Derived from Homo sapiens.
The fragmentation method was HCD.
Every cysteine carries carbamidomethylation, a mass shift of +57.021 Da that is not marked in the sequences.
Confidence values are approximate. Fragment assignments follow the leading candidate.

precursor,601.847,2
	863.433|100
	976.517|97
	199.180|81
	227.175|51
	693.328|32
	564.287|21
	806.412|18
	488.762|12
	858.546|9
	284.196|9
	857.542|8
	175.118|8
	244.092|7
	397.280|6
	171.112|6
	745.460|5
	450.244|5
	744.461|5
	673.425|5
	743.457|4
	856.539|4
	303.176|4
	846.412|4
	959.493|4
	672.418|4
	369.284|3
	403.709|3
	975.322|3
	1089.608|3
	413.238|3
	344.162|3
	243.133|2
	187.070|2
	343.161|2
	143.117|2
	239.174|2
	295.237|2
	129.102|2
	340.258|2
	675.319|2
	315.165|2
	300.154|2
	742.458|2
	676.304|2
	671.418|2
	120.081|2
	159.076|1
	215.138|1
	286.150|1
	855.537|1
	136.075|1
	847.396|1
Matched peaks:
immonium F	120.081
IG-CO internal	143.117
IG internal	171.112
y1	175.118
a2	199.180
LE-CO internal	215.138
b2	227.175
LE internal	243.133
EN internal	244.092
IIG internal	284.196
y2-NH3	286.150
GLE internal	300.154
y2	303.176
b3	340.258
a4	369.284
b4	397.280
y6²⁺	403.709
IGLE internal	413.238
y3	450.244
y8²⁺	488.762
y4	564.287
y5-H2O	675.319
y5-NH3	676.304
y5	693.328
y6	806.412
y7-NH3	846.412
y7	863.433
y8-NH3	959.493
y8	976.517
y9	1089.608
Interpretation: LIIGLENFQR
How sure: almost certain
Next best: none
Mods: none | Theoretical neutral mass: 1201.6819 Da | Source protein: Ubiquitin carboxyl-terminal hydrolase 25 (USP25, Q9UHP3) | Residues: 881-890 | Taxon: Homo sapiens